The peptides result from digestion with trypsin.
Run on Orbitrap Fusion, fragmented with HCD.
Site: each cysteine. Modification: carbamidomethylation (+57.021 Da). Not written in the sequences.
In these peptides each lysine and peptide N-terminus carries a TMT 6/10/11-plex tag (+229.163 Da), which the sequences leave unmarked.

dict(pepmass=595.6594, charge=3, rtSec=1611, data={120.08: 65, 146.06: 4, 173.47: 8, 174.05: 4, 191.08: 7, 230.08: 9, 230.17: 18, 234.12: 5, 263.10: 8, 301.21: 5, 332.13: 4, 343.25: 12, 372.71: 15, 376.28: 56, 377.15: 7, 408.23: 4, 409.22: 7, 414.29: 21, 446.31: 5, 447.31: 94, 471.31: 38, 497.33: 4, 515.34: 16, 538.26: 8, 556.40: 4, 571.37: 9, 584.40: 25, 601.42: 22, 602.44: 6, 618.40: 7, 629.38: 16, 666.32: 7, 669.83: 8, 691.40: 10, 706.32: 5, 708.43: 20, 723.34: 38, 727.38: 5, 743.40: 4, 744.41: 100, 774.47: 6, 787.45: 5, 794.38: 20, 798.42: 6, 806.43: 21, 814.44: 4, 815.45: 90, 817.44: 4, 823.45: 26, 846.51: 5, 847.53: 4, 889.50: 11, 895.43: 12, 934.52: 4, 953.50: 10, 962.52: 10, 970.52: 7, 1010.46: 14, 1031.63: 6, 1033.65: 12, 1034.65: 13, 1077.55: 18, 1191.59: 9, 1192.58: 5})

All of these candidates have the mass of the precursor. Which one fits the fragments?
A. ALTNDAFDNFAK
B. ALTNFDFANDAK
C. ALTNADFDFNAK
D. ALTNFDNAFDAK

ALTNDAFDNFAK, listed as A.

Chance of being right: 0.99
Labelled peaks:
  120.08 imm. F
  230.08 internal ND
  230.17 whole tag
  263.10 internal FD
  301.21 b1
  376.28 y1
  377.15 internal FDN
  414.29 b2
  447.31 y2
  497.33 b3-18
  515.34 b3
  629.38 b4
  691.40 y4-17
  708.43 y4
  727.38 b5-17
  744.41 b5
  787.45 a6
  798.42 b6-17
  806.43 y5-17
  815.45 b6
  823.45 y5
  934.52 a7
  953.50 y6-17
  962.52 b7
  970.52 y6
  1077.55 b8
  1191.59 b9